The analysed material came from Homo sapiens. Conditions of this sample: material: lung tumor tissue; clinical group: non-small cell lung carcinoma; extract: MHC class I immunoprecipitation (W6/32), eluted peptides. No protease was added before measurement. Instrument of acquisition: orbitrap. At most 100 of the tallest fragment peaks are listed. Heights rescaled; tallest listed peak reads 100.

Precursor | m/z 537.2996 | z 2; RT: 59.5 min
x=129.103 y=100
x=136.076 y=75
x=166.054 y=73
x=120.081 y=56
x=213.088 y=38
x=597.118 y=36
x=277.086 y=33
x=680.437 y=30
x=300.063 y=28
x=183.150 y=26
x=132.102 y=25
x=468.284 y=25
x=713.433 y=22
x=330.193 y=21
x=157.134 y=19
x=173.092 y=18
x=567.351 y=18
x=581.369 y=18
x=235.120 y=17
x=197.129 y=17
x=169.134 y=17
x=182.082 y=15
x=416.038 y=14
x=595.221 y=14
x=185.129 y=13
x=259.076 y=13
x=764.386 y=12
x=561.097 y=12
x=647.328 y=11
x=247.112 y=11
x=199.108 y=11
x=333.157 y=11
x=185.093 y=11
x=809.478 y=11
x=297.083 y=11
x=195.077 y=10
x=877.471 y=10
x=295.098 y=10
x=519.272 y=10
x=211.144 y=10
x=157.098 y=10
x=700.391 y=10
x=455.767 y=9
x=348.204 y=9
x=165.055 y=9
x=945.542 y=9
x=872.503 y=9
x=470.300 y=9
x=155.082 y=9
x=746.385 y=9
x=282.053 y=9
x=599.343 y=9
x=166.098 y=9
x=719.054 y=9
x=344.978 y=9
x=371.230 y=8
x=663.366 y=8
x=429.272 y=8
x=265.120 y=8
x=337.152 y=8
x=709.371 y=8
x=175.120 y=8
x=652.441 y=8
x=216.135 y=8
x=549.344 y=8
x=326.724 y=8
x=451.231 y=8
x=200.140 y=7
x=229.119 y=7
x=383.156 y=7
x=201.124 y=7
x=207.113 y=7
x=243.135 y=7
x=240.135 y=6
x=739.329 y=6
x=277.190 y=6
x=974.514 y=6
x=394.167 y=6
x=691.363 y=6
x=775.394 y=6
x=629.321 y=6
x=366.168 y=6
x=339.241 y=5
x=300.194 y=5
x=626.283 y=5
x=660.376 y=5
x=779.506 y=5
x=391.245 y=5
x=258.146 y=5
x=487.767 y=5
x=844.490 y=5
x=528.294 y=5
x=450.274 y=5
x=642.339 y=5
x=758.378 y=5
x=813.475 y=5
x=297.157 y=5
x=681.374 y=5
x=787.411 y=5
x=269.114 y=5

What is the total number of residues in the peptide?
9 amino acid residues.

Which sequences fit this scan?
- VPIKEIVEM[+15.9949]	0.99

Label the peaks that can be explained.
166.054 is y1; 169.134 is a2; 197.129 is b2; 211.144 is b4-NH3^2; 277.086 is y2-H2O; 295.098 is y2; 339.241 is internal PIK; 371.230 is internal IKE; 394.167 is y3; 455.767 is y8-CH4SO^2; 468.284 is internal PIKE; 470.300 is internal KEIV; 487.767 is y8^2; 528.294 is p-H2O^2; 549.344 is b5-H2O; 567.351 is b5; 581.369 is internal PIKEI; 652.441 is a6; 680.437 is b6; 700.391 is y6-CH4SO; 746.385 is y6-H2O; 764.386 is y6; 779.506 is b7; 813.475 is y7-CH4SO; 877.471 is y7; 974.514 is y8

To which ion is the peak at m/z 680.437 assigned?
The signal at m/z 680.437 is annotated b6: the first 6 residues (VPIKEI), charge 1+.

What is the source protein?
STE20-like serine/threonine-protein kinase (SLK, Q9H2G2), residues 600 to 608.

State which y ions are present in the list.
y1, y2, y3, y6, y7 and y8.